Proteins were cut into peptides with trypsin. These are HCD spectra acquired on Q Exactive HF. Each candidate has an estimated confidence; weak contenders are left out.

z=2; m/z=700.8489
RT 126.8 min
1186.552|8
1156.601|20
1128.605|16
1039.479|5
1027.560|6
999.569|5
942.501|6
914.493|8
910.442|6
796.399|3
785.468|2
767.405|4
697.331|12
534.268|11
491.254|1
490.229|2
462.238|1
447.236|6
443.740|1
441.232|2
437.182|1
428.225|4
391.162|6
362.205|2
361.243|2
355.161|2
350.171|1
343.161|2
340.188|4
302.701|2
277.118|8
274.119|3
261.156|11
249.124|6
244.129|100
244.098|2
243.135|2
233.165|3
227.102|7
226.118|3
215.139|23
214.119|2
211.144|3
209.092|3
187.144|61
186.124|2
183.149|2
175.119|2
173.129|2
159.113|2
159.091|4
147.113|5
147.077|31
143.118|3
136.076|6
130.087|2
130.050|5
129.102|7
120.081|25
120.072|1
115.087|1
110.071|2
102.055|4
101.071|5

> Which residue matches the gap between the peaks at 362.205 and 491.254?
Measured gap 129.049 versus residue mass 129.043: a match to glutamate (E).

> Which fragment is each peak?
102.055 = imm. E, 120.081 = imm. F, 129.102 = y1-18, 130.087 = y1-17, 136.076 = imm. Y, 147.113 = y1, 159.091 = imm. W, 186.124 = int(NV-28), 187.144 = a2, 214.119 = int(NV), 215.139 = b2, 244.129 = y2-17, 249.124 = int(FE-28), 261.156 = y2, 274.119 = int(SW), 277.118 = int(FE), 343.161 = int(ENV), 350.171 = int(VYS), 362.205 = b3, 391.162 = int(FEN), 437.182 = int(YSW), 447.236 = y3, 490.229 = int(FENV), 491.254 = b4, 534.268 = y4, 697.331 = y5, 796.399 = y6, 910.442 = y7, 1039.479 = y8, 1186.552 = y9

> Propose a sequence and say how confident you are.
TLFENVYSWNK (prob. 0.99)